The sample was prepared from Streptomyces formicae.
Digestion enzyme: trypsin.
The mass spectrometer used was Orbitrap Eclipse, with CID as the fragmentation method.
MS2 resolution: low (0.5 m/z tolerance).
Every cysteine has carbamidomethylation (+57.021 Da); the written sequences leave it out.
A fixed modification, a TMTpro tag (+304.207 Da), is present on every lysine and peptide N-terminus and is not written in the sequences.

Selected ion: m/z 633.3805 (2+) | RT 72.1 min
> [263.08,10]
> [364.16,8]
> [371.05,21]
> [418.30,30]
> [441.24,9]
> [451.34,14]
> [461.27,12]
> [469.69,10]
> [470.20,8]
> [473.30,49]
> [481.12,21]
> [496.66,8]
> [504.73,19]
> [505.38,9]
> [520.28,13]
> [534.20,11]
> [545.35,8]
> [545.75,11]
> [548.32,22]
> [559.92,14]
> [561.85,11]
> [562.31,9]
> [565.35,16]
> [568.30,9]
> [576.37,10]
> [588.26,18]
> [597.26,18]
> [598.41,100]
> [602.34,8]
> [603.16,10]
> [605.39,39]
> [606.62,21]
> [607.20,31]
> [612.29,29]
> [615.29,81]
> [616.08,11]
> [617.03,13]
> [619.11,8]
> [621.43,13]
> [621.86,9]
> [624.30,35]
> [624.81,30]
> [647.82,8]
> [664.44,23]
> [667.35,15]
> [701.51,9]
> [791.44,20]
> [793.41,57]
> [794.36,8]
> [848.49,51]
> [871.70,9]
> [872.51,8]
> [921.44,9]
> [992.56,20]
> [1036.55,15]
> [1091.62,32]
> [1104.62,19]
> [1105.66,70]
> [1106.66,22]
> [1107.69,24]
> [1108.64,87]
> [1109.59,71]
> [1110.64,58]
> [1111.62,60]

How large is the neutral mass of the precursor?
The value is 1264.746 Da, the product of (m/z − 1.00728) and 2.

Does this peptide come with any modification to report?
No, none.

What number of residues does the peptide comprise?
Peptide length = 8 residues.

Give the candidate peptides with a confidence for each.
#1 LFVEQAVR: very strong, 99%

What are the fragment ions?
b1: 418.30
y4: 473.30
b2: 565.35
y5: 602.34
precursor-H2O 2+: 624.30
b3: 664.44
y6: 701.51
b4: 793.41
b4 M+1: 794.36
y7: 848.49
b5: 921.44
b6: 992.56
b7: 1091.62

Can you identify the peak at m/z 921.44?
At m/z 921.44 the ion is b5, which denotes the first 5 residues (LFVEQ), charge 1+.

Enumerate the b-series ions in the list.
b1, b2, b3, b4, b5, b6 and b7.

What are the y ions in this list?
y4, y5, y6 and y7.

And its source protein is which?
Transcriptional regulator, LysR family (KY5_4598c, A0A291QDN7), residues 283 to 290.